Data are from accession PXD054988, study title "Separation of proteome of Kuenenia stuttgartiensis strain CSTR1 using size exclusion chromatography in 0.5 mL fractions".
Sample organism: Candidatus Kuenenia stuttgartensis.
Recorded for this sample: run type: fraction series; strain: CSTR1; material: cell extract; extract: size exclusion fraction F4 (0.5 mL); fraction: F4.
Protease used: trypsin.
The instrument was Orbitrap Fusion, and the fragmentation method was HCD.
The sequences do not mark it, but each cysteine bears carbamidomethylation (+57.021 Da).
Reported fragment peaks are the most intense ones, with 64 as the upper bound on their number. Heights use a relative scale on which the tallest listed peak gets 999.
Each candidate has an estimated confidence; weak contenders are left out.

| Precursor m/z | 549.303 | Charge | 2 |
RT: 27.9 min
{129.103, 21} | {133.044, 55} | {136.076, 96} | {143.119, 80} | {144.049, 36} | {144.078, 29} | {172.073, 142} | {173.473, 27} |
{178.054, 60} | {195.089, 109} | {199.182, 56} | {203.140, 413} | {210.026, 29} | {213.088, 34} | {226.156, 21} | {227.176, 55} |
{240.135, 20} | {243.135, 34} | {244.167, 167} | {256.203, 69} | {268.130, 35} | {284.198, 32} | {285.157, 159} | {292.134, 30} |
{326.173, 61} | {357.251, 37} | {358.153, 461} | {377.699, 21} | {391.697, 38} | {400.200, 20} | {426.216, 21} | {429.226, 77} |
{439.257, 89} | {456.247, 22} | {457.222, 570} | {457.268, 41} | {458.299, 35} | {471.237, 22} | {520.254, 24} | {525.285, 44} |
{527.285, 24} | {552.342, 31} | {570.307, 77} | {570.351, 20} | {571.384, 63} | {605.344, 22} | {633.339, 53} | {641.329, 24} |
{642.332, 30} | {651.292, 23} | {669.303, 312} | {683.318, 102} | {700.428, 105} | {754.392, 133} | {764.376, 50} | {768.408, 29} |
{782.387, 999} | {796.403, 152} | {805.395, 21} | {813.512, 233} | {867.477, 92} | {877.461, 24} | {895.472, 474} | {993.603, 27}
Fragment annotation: 136.076 [immonium Y], 195.089 [b2], 199.182 [internal II-28], 203.140 [y2], 213.088 [internal PD], 227.176 [internal II], 326.173 [internal PDI], 358.153 [b3], 391.697 [b7(2+)], 400.200 [internal HYV], 429.226 [a4], 439.257 [internal PDII], 457.222 [b4], 552.342 [internal PDIIL], 651.292 [b6-18], 669.303 [b6], 754.392 [a7], 764.376 [b7-18], 782.387 [b7], 867.477 [a8], 877.461 [b8-18], 895.472 [b8]
Best match: GHYVPDIILA
P(correct): 99%
Other contenders: -
Modified residues: none | Monoisotopic mass: 1096.5917 Da | Share of listed intensity explained: 65% | Bond coverage: 6 of 9 | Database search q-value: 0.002 | Protein match: Glutamate synthase (NADPH) large chain (KsCSTR_24380, Q1Q3W5) | Specificity: one end was not made by the enzyme